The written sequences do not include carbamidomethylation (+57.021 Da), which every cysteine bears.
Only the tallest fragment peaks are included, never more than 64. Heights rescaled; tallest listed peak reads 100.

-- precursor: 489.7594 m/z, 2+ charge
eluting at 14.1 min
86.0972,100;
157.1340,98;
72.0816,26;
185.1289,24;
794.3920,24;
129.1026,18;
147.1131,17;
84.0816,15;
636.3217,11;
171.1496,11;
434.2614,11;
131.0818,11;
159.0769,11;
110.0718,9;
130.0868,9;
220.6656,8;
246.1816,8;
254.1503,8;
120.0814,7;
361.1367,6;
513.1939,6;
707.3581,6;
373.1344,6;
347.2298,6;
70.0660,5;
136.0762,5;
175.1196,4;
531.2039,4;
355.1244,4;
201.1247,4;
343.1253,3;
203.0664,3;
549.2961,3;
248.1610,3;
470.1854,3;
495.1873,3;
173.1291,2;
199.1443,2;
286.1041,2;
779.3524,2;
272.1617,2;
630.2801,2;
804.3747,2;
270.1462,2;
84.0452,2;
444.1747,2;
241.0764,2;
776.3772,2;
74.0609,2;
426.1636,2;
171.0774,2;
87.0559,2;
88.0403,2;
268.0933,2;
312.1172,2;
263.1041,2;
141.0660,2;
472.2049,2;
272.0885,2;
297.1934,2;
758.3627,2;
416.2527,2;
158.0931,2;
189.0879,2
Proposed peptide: ALSASDSTVK (secure, 99%)
Mods: none; Formula: C40H71N11O17; Explained intensity: 78%; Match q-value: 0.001; Protein's organism: Plasmodium falciparum; Specificity: one end was not made by the enzyme
Labelled peaks: 72.0816 V immonium, 74.0609 T immonium, 84.0816 K-NH3 immonium, 86.0972 L/I immonium, 88.0403 D immonium, 129.1026 y1-H2O, 130.0868 y1-NH3, 131.0818 int. SA-CO, 141.0660 int. SA-H2O, 147.1131 y1, 157.1340 a2, 159.0769 int. SA, 171.0774 int. ST-H2O, 173.1291 int. LS-CO, 185.1289 b2, 189.0879 int. ST, 201.1247 int. LS, 203.0664 int. SD, 246.1816 y2, 254.1503 b3-H2O, 272.1617 b3, 347.2298 y3, 361.1367 int. SASD, 416.2527 y4-H2O, 434.2614 y4, 636.3217 y6, 707.3581 y7, 776.3772 y8-H2O, 794.3920 y8

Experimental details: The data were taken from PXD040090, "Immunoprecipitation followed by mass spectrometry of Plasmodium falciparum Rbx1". Origin (species): Plasmodium falciparum 3D7. Recorded for this sample: genotype: episomal PfRbx1-myc expression; treatment: Myc-Trap immunoprecipitation; extract: anti-Myc immunoprecipitate eluate. The proteins underwent trypsin digestion. These are HCD spectra acquired on Q Exactive HF.